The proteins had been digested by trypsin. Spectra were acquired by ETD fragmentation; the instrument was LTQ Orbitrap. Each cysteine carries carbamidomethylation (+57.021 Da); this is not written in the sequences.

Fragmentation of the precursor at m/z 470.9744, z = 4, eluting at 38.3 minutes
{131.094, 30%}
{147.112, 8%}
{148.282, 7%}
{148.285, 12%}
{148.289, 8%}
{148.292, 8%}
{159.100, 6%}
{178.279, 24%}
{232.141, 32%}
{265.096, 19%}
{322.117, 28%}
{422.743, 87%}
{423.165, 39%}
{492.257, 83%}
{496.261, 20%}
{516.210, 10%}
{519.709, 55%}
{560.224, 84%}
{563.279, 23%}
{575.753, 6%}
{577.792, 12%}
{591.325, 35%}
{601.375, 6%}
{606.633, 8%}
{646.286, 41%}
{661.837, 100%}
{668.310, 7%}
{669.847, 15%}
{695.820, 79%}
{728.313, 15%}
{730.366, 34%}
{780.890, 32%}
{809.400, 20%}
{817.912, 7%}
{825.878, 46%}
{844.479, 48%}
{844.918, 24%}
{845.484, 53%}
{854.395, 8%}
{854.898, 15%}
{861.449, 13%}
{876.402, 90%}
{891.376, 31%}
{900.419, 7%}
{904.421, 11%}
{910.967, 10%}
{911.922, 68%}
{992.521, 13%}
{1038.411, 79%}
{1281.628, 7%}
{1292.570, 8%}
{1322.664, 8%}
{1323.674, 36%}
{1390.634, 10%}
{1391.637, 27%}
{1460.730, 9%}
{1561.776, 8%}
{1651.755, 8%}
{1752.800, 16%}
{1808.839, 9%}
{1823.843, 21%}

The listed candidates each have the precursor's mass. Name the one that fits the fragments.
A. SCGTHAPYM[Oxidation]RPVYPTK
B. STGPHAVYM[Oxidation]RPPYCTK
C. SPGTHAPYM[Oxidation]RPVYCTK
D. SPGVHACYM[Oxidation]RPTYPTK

SCGTHAPYM[Oxidation]RPVYPTK (A). Count of matched c and z ions: 26 for A, 4 for B, 4 for C and 7 for D.

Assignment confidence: secure, 99%
Matched peaks:
- z1, 131.094
- y1, 147.112
- z2, 232.141
- c2, 265.096
- c3, 322.117
- z7^2, 422.743
- c4, 423.165
- z4, 492.257
- z8^2, 496.261
- c9^2, 519.709
- c5, 560.224
- z9^2, 577.792
- z5, 591.325
- c11^2, 646.286
- z11^2, 661.837
- c12^2, 695.820
- c7, 728.313
- z12^2, 730.366
- z13^2, 780.890
- z14^2, 809.400
- c14^2, 825.878
- z7, 844.479
- z7+H, 845.484
- c15^2, 876.402
- c8, 891.376
- z8+H, 992.521
- c9, 1038.411
- z11, 1322.664
- z11+H, 1323.674
- c12, 1390.634
- z12+H, 1460.730
- z13+H, 1561.776